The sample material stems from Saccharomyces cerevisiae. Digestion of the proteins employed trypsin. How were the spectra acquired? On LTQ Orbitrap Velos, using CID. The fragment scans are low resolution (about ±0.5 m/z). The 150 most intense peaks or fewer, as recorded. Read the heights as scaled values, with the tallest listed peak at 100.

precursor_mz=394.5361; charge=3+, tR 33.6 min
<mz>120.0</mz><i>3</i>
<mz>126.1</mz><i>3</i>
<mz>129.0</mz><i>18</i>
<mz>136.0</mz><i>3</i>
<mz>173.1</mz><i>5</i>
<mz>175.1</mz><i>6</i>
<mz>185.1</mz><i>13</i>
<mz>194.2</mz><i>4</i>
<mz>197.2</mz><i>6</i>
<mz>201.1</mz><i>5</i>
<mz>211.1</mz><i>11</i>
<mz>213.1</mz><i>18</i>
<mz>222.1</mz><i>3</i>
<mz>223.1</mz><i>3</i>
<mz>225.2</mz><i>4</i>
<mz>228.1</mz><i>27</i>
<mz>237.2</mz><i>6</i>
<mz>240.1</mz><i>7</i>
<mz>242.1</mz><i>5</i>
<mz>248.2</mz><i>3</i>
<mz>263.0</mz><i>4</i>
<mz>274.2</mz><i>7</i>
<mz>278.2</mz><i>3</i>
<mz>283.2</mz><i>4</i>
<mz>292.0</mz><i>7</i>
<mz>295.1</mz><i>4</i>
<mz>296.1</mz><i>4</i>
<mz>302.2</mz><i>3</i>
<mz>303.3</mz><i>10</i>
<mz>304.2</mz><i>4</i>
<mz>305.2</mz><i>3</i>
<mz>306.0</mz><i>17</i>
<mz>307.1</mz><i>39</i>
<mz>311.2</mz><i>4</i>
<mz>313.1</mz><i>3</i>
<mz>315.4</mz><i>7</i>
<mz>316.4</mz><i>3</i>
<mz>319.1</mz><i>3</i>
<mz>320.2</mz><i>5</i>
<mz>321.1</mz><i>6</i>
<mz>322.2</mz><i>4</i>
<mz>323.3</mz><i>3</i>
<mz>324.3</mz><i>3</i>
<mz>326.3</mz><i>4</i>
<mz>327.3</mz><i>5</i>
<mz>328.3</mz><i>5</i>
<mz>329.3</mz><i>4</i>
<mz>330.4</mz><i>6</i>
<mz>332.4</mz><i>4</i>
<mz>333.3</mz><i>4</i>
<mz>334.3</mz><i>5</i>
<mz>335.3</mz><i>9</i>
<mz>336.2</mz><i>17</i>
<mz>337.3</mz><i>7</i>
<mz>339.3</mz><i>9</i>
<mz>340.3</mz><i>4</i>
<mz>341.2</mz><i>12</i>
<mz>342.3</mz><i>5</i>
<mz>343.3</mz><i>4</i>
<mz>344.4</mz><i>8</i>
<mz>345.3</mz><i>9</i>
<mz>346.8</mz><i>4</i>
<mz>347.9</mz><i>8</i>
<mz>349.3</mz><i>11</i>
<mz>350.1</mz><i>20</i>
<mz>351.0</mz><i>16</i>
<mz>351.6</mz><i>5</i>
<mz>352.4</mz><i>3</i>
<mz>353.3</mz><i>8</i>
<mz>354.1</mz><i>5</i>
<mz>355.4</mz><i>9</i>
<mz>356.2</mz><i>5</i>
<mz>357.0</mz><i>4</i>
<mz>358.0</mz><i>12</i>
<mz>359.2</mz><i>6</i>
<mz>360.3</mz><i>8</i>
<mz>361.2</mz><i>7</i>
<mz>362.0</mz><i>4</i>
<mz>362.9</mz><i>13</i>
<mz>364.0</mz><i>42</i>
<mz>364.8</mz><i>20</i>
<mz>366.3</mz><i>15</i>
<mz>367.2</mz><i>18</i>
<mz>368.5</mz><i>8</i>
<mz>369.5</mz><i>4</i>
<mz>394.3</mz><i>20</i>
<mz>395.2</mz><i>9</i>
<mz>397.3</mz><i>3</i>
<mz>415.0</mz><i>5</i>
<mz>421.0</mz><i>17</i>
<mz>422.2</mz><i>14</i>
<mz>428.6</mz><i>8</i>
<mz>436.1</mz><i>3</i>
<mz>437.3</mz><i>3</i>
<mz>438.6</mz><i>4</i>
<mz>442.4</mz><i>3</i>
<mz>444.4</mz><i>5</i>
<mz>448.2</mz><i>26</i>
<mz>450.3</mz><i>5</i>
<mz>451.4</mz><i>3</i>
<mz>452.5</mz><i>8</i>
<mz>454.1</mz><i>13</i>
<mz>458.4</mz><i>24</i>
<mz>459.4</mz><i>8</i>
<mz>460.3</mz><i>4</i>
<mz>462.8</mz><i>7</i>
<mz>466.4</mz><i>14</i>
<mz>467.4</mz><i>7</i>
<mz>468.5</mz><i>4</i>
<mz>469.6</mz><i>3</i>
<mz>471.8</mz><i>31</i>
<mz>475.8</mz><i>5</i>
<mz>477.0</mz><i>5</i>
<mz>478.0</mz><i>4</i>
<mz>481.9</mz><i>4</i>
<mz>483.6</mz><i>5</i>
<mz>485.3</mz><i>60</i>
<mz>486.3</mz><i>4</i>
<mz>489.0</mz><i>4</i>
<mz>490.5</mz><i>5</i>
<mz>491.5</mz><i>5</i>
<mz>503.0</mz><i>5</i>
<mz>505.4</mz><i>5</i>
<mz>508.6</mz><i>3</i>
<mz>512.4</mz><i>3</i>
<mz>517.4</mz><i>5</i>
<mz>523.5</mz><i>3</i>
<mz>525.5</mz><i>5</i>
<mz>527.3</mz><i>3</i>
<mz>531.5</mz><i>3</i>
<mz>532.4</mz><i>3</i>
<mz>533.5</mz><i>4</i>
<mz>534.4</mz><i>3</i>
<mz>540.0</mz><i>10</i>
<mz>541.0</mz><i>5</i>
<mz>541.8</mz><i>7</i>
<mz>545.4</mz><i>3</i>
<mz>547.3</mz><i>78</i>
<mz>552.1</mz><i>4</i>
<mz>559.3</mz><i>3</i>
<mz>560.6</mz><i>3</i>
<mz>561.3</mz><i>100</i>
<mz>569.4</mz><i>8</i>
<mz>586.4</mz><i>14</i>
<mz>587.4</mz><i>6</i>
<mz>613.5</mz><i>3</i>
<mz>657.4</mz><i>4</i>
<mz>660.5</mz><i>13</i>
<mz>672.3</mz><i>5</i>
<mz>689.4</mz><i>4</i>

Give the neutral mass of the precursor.
It is 1180.586 Da, since (m/z − 1.00728) × 3 gives that value.

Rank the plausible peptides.
(pyro)-QKVDDFYKR (99%)

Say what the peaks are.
{"303.3": "y2", "466.4": "y3", "307.1": "y4^2+", "471.8": "y7^2+", "240.1": "b2", "339.3": "b3", "454.1": "b4"}

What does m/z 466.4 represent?
The ion y3 accounts for m/z 466.4: the last 3 residues (YKR), charge 1+.